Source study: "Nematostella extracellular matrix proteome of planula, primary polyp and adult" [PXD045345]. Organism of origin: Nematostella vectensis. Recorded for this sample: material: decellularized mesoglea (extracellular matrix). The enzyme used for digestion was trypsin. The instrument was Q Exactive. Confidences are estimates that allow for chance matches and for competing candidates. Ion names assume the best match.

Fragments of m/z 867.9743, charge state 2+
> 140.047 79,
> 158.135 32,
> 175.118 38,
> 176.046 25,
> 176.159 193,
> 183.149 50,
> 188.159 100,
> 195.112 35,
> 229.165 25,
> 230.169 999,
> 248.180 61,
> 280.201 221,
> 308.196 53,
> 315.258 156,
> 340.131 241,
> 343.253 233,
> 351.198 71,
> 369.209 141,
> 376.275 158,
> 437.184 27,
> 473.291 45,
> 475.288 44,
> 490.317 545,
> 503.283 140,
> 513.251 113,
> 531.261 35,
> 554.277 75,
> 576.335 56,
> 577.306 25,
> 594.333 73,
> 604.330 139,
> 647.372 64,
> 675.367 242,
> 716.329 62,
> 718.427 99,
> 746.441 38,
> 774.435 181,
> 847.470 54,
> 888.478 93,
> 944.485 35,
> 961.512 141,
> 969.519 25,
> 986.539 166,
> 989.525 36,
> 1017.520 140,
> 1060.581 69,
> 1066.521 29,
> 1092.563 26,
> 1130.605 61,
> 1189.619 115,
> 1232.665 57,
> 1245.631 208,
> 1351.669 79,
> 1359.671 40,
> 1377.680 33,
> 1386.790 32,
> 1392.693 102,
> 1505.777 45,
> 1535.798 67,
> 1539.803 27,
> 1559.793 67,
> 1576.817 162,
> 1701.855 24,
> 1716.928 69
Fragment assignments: [(230.169, "tag ion"), (315.258, "a1"), (343.253, "b1"), (376.275, "y1"), (473.291, "y2-17"), (475.288, "a2"), (490.317, "y2"), (503.283, "b2"), (576.335, "a3"), (604.330, "b3"), (647.372, "a4"), (675.367, "b4"), (718.427, "y4"), (746.441, "a5"), (774.435, "b5"), (847.470, "y5"), (888.478, "b6"), (944.485, "y6-17"), (961.512, "y6"), (989.525, "a7"), (1017.520, "b7"), (1060.581, "y7"), (1130.605, "b8"), (1232.665, "y9"), (1245.631, "b9"), (1359.671, "b10"), (1392.693, "y10")]
Possible peptides:
  [+229.1629]-LC[+57.0215]TAVNELDNK[+229.1629]: 0.99
Chemical formula: C68[13C]8H129N17[15N]2O24S
Calculated monoisotopic mass: 1733.9388 Da
Bond coverage: 10 of 10
Order not fixed by the main ion series: none